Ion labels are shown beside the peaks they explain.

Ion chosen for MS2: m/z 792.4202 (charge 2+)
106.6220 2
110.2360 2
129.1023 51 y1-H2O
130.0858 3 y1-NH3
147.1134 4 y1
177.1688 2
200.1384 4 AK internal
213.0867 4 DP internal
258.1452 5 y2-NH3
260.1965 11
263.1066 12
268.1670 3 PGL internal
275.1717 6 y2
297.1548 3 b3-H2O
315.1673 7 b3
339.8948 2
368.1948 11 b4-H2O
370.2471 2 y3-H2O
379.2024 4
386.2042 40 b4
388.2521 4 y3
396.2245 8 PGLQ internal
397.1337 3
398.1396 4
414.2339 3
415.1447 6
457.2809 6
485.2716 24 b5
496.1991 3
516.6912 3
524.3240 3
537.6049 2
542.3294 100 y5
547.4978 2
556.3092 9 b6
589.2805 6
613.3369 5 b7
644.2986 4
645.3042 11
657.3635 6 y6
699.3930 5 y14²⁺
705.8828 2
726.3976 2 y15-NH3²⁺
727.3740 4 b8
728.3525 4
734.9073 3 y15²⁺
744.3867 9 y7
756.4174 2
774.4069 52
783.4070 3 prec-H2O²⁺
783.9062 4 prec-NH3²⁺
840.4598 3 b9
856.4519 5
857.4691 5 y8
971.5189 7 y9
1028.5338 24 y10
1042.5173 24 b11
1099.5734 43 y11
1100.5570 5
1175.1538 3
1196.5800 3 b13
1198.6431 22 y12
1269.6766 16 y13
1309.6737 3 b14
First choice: DAKAVAGNISDPGLQK - 99%
Modifications: none
Formula: C67H114N20O24
Monoisotopic mass: 1582.8315 Da
Protein's organism: Homo sapiens

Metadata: Sample origin: Homo sapiens. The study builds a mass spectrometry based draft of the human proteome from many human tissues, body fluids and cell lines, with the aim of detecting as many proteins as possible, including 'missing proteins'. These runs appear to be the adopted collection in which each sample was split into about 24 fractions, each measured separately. The method of fragmentation was HCD.